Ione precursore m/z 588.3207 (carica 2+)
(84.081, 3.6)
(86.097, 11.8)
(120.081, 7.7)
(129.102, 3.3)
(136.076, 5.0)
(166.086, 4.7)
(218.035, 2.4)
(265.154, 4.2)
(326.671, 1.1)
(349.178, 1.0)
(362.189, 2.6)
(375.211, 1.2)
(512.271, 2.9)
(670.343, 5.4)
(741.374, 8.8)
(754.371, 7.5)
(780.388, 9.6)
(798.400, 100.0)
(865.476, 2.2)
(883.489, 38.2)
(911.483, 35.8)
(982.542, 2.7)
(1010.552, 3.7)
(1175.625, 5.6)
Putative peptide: RFAHGTAGLVF
Assignment confidence: confident
Chemical formula: C55H82N16O13
Calculated monoisotopic mass: 1174.6247 Da
Share of listed intensity explained: 90%
Cleavages seen: 7 of 10
Protein match: Heme A synthase COX15 (COX15, Q7KZN9)
Position in protein: 262-272
Annotation: Imm-L/I 86.097 | Imm-F 120.081 | y1+ 166.086 | y2+ 265.154 | b6-H2O++ 326.671 | b7-H2O++ 362.189 | b3+ 375.211 | b4+ 512.271 | b6+ 670.343 | b7+ 741.374 | b8-H2O+ 780.388 | b8+ 798.400 | a9+ 883.489 | b9+ 911.483 | b10+ 1010.552 | precursor+ 1175.625

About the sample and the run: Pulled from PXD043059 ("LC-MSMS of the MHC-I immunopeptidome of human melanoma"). Species sampled: Homo sapiens. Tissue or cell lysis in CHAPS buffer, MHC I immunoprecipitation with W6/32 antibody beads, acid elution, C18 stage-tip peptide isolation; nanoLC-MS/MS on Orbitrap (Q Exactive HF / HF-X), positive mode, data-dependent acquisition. Recorded for this sample: extract: MHC class I immunoprecipitated peptides. Enzyme: none (no digestion step).